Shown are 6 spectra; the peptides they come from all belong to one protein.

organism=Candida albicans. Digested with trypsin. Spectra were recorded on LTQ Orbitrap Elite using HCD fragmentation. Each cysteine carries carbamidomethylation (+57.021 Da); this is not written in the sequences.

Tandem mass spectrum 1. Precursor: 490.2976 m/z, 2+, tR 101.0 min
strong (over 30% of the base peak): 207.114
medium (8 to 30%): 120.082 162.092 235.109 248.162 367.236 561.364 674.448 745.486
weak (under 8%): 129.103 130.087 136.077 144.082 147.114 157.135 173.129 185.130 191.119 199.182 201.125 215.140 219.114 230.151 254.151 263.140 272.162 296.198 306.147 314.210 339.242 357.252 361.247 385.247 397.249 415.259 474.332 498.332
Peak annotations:
y1 +K: 147.114
y2 +T: 248.162
y3 +I: 361.247
y4 +L: 474.332
y5 +S: 561.364
y6 +L: 674.448
y7 +A: 745.486
b2 +SF: 235.109
b3 +A: 306.147
y1-H2O: 129.103
y1-NH3: 130.087
y2-H2O: 230.151
a2: 207.114
internal AL-CO: 157.135
internal LS-CO: 173.129
internal AL: 185.130
internal FA-CO: 191.119
internal LS: 201.125
internal IT: 215.140
internal FA: 219.114
internal ALS-H2O: 254.151
internal ALS: 272.162
internal LSL-H2O: 296.198
internal LSL: 314.210
internal ALSL: 385.247
internal SLIT: 415.259
imm F: 120.082
Ranked matches:
  SFALSLITK, probability 0.99

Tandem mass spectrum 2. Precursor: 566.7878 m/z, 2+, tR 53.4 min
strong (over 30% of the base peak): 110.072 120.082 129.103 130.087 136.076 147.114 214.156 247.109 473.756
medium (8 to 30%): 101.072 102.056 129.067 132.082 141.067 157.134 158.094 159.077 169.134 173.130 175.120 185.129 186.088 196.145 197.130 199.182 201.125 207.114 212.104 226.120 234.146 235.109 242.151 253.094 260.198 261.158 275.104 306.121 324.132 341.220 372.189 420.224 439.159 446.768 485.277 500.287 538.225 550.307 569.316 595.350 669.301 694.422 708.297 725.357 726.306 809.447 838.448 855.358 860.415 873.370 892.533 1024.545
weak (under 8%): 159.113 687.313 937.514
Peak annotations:
y1 +K: 147.114
y2 +I: 260.198
y5 +TSF: 595.350
y6 +V: 694.422
y7 +D: 809.447
y8^2 +H: 473.756
b3 +GEH: 324.132
b4 +D: 439.159
b5 +V: 538.225
b7 +TS: 726.306
b8 +F: 873.370
y1-H2O: 129.103
y1-NH3: 130.087
b3-H2O: 306.121
b7-H2O: 708.297
b8-H2O: 855.358
a2: 159.077
internal VT-CO: 173.130
internal VT: 201.125
internal SF-CO: 207.114
internal SF: 235.109
internal HD: 253.094
imm E: 102.056
imm H: 110.072
imm F: 120.082
Ranked matches:
  GEHDVTSFIK, probability 0.99

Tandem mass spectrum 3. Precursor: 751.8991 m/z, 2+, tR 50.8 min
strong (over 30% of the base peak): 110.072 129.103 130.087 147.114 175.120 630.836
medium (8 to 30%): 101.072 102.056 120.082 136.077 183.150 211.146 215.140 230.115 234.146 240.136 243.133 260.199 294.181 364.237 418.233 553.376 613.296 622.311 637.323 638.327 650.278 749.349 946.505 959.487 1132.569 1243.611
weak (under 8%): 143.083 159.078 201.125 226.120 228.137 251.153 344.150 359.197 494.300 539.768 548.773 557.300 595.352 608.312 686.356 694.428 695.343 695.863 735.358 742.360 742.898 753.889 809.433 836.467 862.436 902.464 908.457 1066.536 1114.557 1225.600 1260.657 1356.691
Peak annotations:
y1 +K: 147.114
y2 +I: 260.199
y4 +SF: 494.300
y5 +T: 595.352
y6 +V: 694.428
y7 +D: 809.433
y8 +H: 946.505
y10 +GE: 1132.569
y11 +K: 1260.657
y11^2: 630.836
y12^2 +E: 695.343
b2 +LE: 243.133
b5 +KGE: 557.300
b8 +HDV: 908.457
b10^2 +TS: 548.773
b11 +F: 1243.611
b11^2: 622.311
b12 +I: 1356.691
y1-H2O: 129.103
y1-NH3: 130.087
y10-H2O: 1114.557
y12-H2O^2: 686.356
b10-H2O^2: 539.768
b11-H2O: 1225.600
b11-H2O^2: 613.296
a2: 215.140
precursor-H2O^2: 742.898
internal VT: 201.125
imm E: 102.056
imm H: 110.072
imm F: 120.082
Ranked matches:
  LEKGEHDVTSFIK, probability 0.99

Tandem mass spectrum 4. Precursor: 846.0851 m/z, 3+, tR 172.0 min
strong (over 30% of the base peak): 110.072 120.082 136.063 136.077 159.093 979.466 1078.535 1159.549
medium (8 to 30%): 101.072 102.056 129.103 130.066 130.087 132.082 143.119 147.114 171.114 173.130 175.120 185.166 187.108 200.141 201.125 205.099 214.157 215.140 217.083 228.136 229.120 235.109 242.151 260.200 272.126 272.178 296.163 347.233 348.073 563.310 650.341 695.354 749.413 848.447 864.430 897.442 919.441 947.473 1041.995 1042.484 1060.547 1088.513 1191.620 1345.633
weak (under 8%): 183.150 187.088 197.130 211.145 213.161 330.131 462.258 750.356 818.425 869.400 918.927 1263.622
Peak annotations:
y1 +K: 147.114
y2 +I: 260.200
y3 +S: 347.233
y4 +D: 462.258
y5 +T: 563.310
y6 +S: 650.341
y7 +V: 749.413
y8 +D: 864.430
y9 +D: 979.466
y10 +V: 1078.535
y11 +I: 1191.620
b6: 695.354
b9 +ETY: 1088.513
b10 +A: 1159.549
b11 +W: 1345.633
y1-H2O: 129.103
y1-NH3: 130.087
a2: 235.109
internal SI-CO: 173.130
internal IV-CO: 185.166
internal VS: 187.108
internal PV: 197.130
internal SI: 201.125
internal IV: 213.161
internal TD: 217.083
internal VE: 229.120
internal VDD: 330.131
imm E: 102.056
imm H: 110.072
imm F: 120.082
imm Y: 136.077
imm W: 159.093
Ranked matches:
  FDPVHVETYAWIVDDVSTDSIK, probability 0.99

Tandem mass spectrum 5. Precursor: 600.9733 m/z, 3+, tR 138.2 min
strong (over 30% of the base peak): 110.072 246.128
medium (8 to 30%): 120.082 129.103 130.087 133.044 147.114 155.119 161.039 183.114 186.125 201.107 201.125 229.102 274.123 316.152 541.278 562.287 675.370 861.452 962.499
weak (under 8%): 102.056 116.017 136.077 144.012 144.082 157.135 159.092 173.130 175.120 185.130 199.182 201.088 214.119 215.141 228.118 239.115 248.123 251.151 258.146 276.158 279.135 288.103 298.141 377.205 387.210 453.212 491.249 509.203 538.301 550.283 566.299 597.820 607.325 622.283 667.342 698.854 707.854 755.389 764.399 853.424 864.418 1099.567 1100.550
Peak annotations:
y1 +K: 147.114
y2 +E: 276.158
y3 +T: 377.205
y4 +N: 491.249
y4^2: 246.128
y5 +A: 562.287
y6 +L: 675.370
y7 +W: 861.452
y8 +T: 962.499
y9 +H: 1099.567
y9^2: 550.283
y12^2 +SDI: 707.854
y13^2 +L: 764.399
b2 +CL: 274.123
b3 +L: 387.210
y1-H2O: 129.103
y1-NH3: 130.087
y2-H2O: 258.146
y9-H2O^2: 541.278
y10-H2O^2: 597.820
y12-H2O^2: 698.854
y13-H2O^2: 755.389
a1: 133.044
internal LA-CO: 157.135
internal LS-CO: 173.130
internal LS-H2O: 183.114
internal LA: 185.130
internal LS: 201.125
internal HT: 239.115
internal IH: 251.151
internal LSD-H2O: 298.141
internal LSD: 316.152
internal SDIH: 453.212
imm E: 102.056
imm H: 110.072
imm W: 159.092
Ranked matches:
  CLLSDIHTWLANTEK, probability 0.99

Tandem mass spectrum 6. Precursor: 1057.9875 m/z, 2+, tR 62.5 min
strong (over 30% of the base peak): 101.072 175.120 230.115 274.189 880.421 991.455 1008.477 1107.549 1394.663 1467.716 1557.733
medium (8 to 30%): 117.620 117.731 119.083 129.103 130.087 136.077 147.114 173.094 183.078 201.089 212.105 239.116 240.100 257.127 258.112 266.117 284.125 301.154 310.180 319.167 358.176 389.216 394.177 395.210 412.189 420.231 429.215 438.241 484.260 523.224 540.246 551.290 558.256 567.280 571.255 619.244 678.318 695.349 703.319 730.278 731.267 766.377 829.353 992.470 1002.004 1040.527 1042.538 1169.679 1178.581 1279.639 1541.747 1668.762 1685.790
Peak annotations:
y1 +K: 147.114
y2 +Y: 310.180
y3 +Q: 438.241
y4 +E: 567.280
y5 +Q: 695.349
y6 +A: 766.377
y7 +N: 880.421
y8 +Q: 1008.477
y9 +V: 1107.549
y10 +A: 1178.581
y11 +T: 1279.639
y12 +D: 1394.663
y13 +Y: 1557.733
y14 +Q: 1685.790
b2 +EA: 201.089
b5 +TQQ: 558.256
y1-H2O: 129.103
y1-NH3: 130.087
y3-H2O: 420.231
y5-NH3: 678.318
y8-NH3: 991.455
y14-NH3: 1668.762
b2-H2O: 183.078
b3-H2O: 284.125
b4-H2O: 412.189
b5-H2O: 540.246
b6-H2O: 703.319
a2: 173.094
internal TQ-H2O: 212.105
internal TQ: 230.115
internal QE-H2O: 240.100
internal QQ: 257.127
internal QE: 258.112
internal ATQ: 301.154
internal TQQ: 358.176
internal ATQQ: 429.215
imm Q: 101.072
imm Y: 136.077
Ranked matches:
  EATQQYDTAVQNAQEQYK, probability 0.99

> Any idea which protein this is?
Meiotic sister chromatid recombination protein 1 (CAALFM_CR09140CA, A0A1D8PTW2).

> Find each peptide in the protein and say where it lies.
CLLSDIHTWLANTEK (279-293), FDPVHVETYAWIVDDVSTDSIK (360-381), LEKGEHDVTSFIK (506-518), GEHDVTSFIK (509-518), SFALSLITK (526-534), EATQQYDTAVQNAQEQYK (607-624).

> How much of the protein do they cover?
Coverage by residue: 77 of 788 (10%).